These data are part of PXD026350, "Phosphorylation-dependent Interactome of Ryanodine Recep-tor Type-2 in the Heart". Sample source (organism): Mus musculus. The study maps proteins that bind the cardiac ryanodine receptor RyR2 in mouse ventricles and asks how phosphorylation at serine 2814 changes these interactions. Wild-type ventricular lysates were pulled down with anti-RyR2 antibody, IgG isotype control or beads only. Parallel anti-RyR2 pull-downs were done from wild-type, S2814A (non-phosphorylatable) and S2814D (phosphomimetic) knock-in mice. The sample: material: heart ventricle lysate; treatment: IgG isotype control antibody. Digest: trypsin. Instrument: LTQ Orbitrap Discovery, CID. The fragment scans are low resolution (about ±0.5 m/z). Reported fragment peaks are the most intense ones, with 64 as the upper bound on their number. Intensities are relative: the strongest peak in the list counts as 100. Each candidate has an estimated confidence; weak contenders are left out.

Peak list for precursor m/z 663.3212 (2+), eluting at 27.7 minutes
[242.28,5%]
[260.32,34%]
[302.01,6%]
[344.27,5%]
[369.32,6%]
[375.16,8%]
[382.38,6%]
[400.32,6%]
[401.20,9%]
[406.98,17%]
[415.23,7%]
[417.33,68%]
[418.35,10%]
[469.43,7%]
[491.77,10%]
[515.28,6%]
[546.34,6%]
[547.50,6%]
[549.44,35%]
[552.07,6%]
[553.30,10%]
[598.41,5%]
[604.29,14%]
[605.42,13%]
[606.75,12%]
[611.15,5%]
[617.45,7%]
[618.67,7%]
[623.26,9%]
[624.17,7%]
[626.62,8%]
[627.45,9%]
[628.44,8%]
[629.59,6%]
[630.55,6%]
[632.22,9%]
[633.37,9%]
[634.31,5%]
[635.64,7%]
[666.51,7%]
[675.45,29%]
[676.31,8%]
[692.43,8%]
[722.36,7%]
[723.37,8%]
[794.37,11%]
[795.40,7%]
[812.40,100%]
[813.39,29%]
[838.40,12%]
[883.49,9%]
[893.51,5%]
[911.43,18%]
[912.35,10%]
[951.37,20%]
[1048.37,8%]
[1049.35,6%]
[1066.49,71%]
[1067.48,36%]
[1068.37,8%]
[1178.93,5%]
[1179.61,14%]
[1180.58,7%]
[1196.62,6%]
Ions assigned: 242.28 (y2-H2O+); 260.32 (y2+); 344.27 (b3+); 375.16 (y3+); 406.98 (y7++); 415.23 (b4+); 491.77 (y9++); 549.44 (y10++); 604.29 (y5+); 606.75 (y11++); 675.45 (y6+); 676.31 (y6+ isotope); 722.36 (b7+); 794.37 (y7-H2O+); 812.40 (y7+); 813.39 (y7+ isotope); 893.51 (y8-H2O+); 911.43 (y8+); 912.35 (y8+ isotope); 951.37 (b9+); 1048.37 (b10-H2O+); 1066.49 (b10+); 1067.48 (b10+ isotope); 1179.61 (b11+); 1180.58 (b11+ isotope)
Best match: LDDAVHANDDLK - 0.99
Modifications: none
Formula: C55H88N16O22
Matched intensity: 60%
Cleavages seen: 10 of 11
From protein: Myosin-6 (Myh6, Q02566)
Measured neutral mass: 1324.628 Da
Residues whose order the peaks leave open: N8-D9